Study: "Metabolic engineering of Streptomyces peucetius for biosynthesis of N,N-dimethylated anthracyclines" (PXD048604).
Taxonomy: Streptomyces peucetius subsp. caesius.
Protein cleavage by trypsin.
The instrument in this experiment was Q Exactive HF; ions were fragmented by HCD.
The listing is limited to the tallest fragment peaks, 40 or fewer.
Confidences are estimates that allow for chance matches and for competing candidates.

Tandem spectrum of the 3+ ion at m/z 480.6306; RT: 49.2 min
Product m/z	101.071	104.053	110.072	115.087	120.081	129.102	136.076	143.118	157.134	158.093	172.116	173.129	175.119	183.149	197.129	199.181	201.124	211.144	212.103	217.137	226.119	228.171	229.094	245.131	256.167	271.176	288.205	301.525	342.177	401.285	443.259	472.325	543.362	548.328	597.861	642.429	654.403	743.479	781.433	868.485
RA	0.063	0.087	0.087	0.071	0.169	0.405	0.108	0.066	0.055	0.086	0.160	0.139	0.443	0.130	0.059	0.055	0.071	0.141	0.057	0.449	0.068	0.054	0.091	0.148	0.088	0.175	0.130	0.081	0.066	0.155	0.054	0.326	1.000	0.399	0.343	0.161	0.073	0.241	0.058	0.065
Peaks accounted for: 175.119 [y1 +R], 288.205 [y2 +L], 401.285 [y3 +L], 472.325 [y4 +A], 543.362 [y5 +A], 642.429 [y6 +V], 743.479 [y7 +T], 228.171 [b2 +VK], 158.093 [y1-NH3], 271.176 [y2-NH3], 211.144 [b2-NH3], 173.129 [int TV-CO], 201.124 [int TV], 229.094 [int NN], 256.167 [int AAL], 342.177 [int NNL], 101.071 [Imm-Q]
Interpretation: VKNNLQTVAALLR (98%)
PTMs: none
Elemental formula: C63H114N20O18
Mass error: +5.5 ppm
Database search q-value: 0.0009
From protein: histidine kinase (OGH68_24505, A0ABY6II14)
Position in protein: 295-307